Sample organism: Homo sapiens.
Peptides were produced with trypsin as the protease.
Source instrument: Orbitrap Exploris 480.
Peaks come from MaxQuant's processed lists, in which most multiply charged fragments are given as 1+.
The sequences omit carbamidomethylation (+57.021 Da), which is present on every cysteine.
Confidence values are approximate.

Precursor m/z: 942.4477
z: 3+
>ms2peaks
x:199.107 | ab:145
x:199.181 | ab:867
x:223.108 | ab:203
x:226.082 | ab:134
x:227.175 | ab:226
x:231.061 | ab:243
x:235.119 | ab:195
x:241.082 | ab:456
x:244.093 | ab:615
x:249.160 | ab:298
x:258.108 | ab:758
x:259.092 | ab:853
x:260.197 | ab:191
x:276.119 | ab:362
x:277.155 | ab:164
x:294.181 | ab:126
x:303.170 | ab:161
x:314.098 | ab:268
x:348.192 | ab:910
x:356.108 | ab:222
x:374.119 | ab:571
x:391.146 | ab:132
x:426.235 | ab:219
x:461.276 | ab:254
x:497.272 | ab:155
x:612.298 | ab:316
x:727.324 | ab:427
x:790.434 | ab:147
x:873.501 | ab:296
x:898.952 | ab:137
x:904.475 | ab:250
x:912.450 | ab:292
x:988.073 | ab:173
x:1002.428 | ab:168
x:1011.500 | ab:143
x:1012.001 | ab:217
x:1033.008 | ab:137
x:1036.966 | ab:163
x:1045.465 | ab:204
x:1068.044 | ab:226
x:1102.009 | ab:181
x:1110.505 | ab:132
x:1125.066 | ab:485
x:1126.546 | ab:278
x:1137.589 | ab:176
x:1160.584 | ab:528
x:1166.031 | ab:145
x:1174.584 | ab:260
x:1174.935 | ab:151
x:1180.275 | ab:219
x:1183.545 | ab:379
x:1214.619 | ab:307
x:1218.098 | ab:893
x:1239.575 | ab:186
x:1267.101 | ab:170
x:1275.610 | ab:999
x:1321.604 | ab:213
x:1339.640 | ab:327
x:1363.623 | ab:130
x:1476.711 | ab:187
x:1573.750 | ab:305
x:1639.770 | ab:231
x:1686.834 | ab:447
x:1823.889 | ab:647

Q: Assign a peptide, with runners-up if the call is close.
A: ALYLQQRPEDETELHPTLNADDQE
Confidence: 99%

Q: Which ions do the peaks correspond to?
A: 276.119 y(2), 391.146 y(3), 1239.575 y(21)++, 348.192 b(3), 461.276 b(4), 873.501 b(7), 1214.619 b(10), 1573.750 b(13), 1686.834 b(14), 1823.889 b(15), 912.450 b(15)++, 1011.500 b(17)++, 1068.044 b(18)++, 1125.066 b(19)++, 1160.584 b(20)++, 1218.098 b(21)++, 1275.610 b(22)++, 1339.640 b(23)++, 258.108 y(2)-H2O, 259.092 y(2)-NH3, 374.119 y(3)-NH3, 1363.623 y(12)-H2O, 1267.101 b(22)-NH3++, 199.107 internal PT, 231.061 internal DD, 235.119 internal HP, 244.093 internal DQ, 249.160 internal LY-CO, 277.155 internal LY, 426.235 internal PTLN, 497.272 internal PTLNA, 612.298 internal PTLNAD, 1012.001 b(17)++ isotope

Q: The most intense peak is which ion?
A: The peak at m/z 1275.610 is b(22)++: the first 22 residues (ALYLQQRPEDETELHPTLNADD), charge 2+.

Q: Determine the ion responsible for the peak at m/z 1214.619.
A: Ion b(10) is the peak at m/z 1214.619: the first 10 residues (ALYLQQRPED), charge 1+.